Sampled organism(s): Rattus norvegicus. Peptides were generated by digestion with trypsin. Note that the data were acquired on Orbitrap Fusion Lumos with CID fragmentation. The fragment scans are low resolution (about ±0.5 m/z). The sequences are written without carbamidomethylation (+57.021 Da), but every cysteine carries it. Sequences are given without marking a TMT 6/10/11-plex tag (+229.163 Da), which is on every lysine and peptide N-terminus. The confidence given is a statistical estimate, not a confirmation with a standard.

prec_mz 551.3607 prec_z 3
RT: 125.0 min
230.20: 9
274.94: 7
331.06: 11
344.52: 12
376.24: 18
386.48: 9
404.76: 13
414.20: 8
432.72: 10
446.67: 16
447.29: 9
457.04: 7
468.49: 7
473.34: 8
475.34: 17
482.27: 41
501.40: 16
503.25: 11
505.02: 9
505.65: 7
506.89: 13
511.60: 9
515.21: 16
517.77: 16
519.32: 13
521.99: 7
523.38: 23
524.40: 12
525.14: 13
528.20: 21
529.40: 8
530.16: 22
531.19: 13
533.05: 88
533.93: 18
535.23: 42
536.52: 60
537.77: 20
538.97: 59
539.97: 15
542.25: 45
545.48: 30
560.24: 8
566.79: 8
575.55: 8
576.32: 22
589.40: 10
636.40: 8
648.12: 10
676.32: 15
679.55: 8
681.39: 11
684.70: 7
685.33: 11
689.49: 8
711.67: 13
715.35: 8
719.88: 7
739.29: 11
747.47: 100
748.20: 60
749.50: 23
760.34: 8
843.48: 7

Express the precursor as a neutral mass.
Taking the proton mass 1.00728 off the m/z and then multiplying by 3 gives 1651.060 Da.

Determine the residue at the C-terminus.
K = lysine.

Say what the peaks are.
b1 (331.06); y1 (376.24); b4++ (446.67); y2 (475.34); b5++ (482.27); b6++ (538.97); precursor-H2O+++ (545.48); y3 (576.32); b7++ (589.40); y4 (689.49); y5 (760.34)

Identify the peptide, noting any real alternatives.
TKGFAITVK
Confidence: high, 99%

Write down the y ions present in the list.
y1, y2, y3, y4 and y5.

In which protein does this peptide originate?
1-acyl-sn-glycerol-3-phosphate acyltransferase delta (Agpat4, Q924S1), residues 208 to 216.